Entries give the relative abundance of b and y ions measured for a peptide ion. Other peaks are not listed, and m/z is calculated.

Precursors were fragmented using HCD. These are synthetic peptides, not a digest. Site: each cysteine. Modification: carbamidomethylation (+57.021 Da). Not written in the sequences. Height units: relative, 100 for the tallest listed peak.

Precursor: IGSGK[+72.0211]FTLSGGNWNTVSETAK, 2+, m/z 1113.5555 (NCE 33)
[147.113] 14 y1
[171.113] 4 b2
[218.150] 13 y2
[258.145] 25 b3
[315.166] 4 b4
[319.198] 28 y3
[448.240] 10 y4
[515.282] 14 b5
[535.272] 69 y5
[632.302] 15 y12^2+
[634.341] 23 y6
[662.351] 7 b6
[735.388] 28 y7
[763.398] 7 b7
[849.431] 26 y8
[876.483] 5 b8
[1035.510] 18 y9
[1149.553] 9 y10
[1206.575] 12 y11
[1263.596] 57 y12
[1350.628] 100 y13
[1463.713] 39 y14
[1564.760] 47 y15
[1711.829] 25 y16

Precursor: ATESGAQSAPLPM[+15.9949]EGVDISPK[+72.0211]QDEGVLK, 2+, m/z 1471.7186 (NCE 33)
[416.287] 19 y4
[545.329] 27 y5
[803.353] 19 b9
[1070.546] 27 y19^2+
[1085.584] 100 y9
[1172.616] 87 y10
[1285.700] 33 y11

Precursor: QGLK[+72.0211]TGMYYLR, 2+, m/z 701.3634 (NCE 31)
[175.119] 37 y1
[186.087] 21 b2
[288.203] 13 y2
[299.171] 31 b3
[329.182] 7 b6^2+
[451.266] 14 y3
[499.287] 4 b4
[552.281] 4 y8^2+
[608.823] 6 y9^2+
[614.330] 19 y4
[657.357] 1 b6
[745.370] 9 y5
[788.397] 2 b7
[802.392] 65 y6
[903.439] 100 y7
[1103.555] 37 y8
[1114.524] 1 b9
[1216.639] 11 y9
[1273.661] 8 y10

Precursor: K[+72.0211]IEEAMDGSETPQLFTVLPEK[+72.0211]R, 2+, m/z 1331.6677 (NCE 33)
[175.119] 13 y1
[314.207] 22 b2
[375.235] 23 y2
[443.250] 14 b3
[504.278] 3 y3
[572.293] 11 b4
[601.330] 100 y4
[643.330] 10 b5
[714.414] 55 y5
[774.370] 5 b6
[813.483] 11 y6
[889.397] 5 b7
[914.531] 30 y7
[1061.599] 19 y8
[1174.683] 9 y9
[1263.541] 4 b11
[1302.742] 3 y10
[1399.794] 63 y11
[1500.842] 16 y12
[1629.885] 6 y13
[1716.917] 5 y14
[1773.938] 9 y15
[1888.965] 7 y16

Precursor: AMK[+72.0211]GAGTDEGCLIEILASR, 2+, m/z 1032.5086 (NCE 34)
[175.119] 45 y1
[203.085] 18 b2
[262.151] 41 y2
[333.188] 76 y3
[403.201] 70 b3
[446.272] 100 y4
[460.222] 27 b4
[531.260] 11 b5
[559.356] 77 y5
[588.281] 4 b6
[688.399] 94 y6
[738.872] 4 y13^2+
[801.483] 56 y7
[914.567] 41 y8
[1131.619] 32 y10
[1533.758] 56 y14
[1661.816] 54 y16

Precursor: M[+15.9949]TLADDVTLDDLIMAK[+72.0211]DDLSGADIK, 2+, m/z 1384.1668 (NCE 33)
[147.113] 23 y1
[249.090] 100 b2
[260.197] 32 y2
[362.174] 48 b3
[375.224] 12 y3
[433.212] 22 b4
[503.282] 35 y5
[548.238] 21 b5
[590.314] 48 y6
[663.265] 23 b6
[703.398] 37 y7
[818.425] 46 y8
[933.452] 32 y9
[1133.568] 33 y10
[1204.606] 45 y11
[1335.646] 71 y12
[1448.730] 16 y13
[1676.841] 14 y15

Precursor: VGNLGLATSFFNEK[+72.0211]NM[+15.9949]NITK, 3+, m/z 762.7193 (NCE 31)
[147.113] 80 y1
[157.097] 65 b2
[248.160] 100 y2
[271.140] 79 b3
[361.245] 7 y3
[384.224] 14 b4
[441.246] 15 b5
[468.745] 45 y7^2+
[475.287] 39 y4
[554.330] 5 b6
[622.323] 14 y5
[625.367] 16 b7
[726.414] 9 b8
[736.366] 54 y6
[737.356] 23 y11^2+
[780.872] 10 y12^2+
[906.435] 10 b16^2+
[923.456] 19 y15^2+
[936.482] 47 y7
[1065.525] 22 y8
[1065.530] 22 y18^2+
[1070.523] 14 b19^2+
[1179.567] 10 y9
[1350.669] 3 b13
[1560.736] 7 y12

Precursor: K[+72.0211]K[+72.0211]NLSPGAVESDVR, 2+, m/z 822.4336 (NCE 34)
[175.119] 6 y1
[274.187] 28 y2
[389.214] 1 y3
[401.239] 27 b2
[465.238] 1 y9^2+
[476.246] 4 y4
[515.282] 25 b3
[605.289] 5 y5
[628.366] 9 b4
[704.357] 5 y6
[715.398] 3 b5
[775.394] 2 y7
[832.416] 9 y8
[929.469] 100 y9
[940.510] 1 b8
[1016.501] 41 y10
[1129.585] 18 y11
[1243.628] 44 y12
[1443.744] 5 y13

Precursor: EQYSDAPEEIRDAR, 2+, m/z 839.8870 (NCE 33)
[175.119] 28 y1
[246.156] 100 y2
[258.108] 15 b2
[361.183] 6 y3
[421.172] 3 b3
[493.257] 5 y8^2+
[528.775] 74 y9^2+
[630.368] 4 y5
[694.268] 3 b6
[711.336] 3 y12^2+
[759.411] 3 y6
[775.366] 4 y13^2+
[985.506] 5 y8
[1056.543] 4 y9
[1318.591] 3 b11
[1433.618] 38 b12

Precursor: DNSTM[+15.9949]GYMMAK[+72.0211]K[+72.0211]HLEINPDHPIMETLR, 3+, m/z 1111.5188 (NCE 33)
[175.119] 49 y1
[230.077] 61 b2
[288.203] 10 y2
[317.109] 21 b3
[389.251] 36 y3
[418.157] 7 b4
[518.293] 23 y4
[565.192] 5 b5
[785.277] 6 b7
[1111.556] 100 y9
[1274.640] 21 y20^2+
[1384.682] 22 y22^2+

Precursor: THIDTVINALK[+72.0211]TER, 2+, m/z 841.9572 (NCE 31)
[175.119] 27 y1
[239.114] 100 b2
[304.162] 2 y2
[352.198] 29 b3
[405.209] 2 y3
[452.248] 5 y7^2+
[467.225] 12 b4
[483.256] 2 b9^2+
[558.325] 2 y9^2+
[605.325] 4 y4
[666.362] 1 y11^2+
[667.341] 15 b6
[690.380] 1 b12^2+
[718.409] 2 y5
[789.446] 2 y6
[903.489] 19 y7
[1016.573] 11 y8
[1115.642] 1 y9
[1216.690] 3 y10
[1331.717] 23 y11
[1444.801] 6 y12
[1508.796] 1 b13

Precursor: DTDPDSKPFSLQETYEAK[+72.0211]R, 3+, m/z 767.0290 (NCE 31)
[175.119] 44 y1
[217.082] 56 b2
[332.109] 38 b3
[369.693] 8 y5^2+
[375.235] 12 y2
[420.217] 2 y6^2+
[429.162] 2 b4
[446.272] 64 y3
[484.738] 4 y7^2+
[544.189] 5 b5
[545.738] 3 b10^2+
[548.767] 4 y8^2+
[575.315] 77 y4
[602.280] 4 b11^2+
[605.309] 1 y9^2+
[631.221] 10 b6
[666.309] 12 b12^2+
[730.831] 3 b13^2+
[738.378] 76 y5
[770.886] 9 y12^2+
[834.933] 7 y13^2+
[839.426] 100 y6
[856.368] 1 b8
[878.449] 3 y14^2+
[935.963] 3 y15^2+
[968.468] 86 y7
[984.489] 41 y16^2+
[1042.003] 3 y17^2+
[1090.469] 16 b10
[1096.527] 40 y8
[1203.553] 5 b11
[1209.611] 9 y9
[1296.643] 6 y10
[1331.611] 2 b12
[1443.711] 3 y11
[1460.654] 1 b13
[1540.764] 33 y12